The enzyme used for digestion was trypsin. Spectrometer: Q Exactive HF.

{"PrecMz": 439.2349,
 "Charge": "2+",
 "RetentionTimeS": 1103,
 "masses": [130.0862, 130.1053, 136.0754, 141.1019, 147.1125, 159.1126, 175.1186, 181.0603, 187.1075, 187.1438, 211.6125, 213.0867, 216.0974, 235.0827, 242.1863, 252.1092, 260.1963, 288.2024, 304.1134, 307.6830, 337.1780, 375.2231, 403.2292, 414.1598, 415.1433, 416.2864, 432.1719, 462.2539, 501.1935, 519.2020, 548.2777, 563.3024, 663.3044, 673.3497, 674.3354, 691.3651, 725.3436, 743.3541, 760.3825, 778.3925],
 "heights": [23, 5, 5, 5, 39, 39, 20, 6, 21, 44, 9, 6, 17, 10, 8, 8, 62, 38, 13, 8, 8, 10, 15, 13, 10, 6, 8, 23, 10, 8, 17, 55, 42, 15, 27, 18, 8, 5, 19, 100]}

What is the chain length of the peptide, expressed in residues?
Length: 8 residues.

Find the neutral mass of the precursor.
The calculation (m/z − 1.00728) × 2 returns 876.455 Da.

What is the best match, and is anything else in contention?
VSQTSDLK
Confidence: very strong
Could also be: -

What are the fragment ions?
130.0862 (y1-17) | 147.1125 (y1) | 159.1126 (a2) | 187.1075 (b2) | 216.0974 (internal SQ) | 242.1863 (y2-18) | 260.1963 (y2) | 304.1134 (internal TSD) | 337.1780 (y6-18^2+) | 375.2231 (y3) | 432.1719 (internal QTSD) | 462.2539 (y4) | 563.3024 (y5) | 673.3497 (y6-18) | 674.3354 (y6-17) | 691.3651 (y6) | 760.3825 (y7-18) | 778.3925 (y7)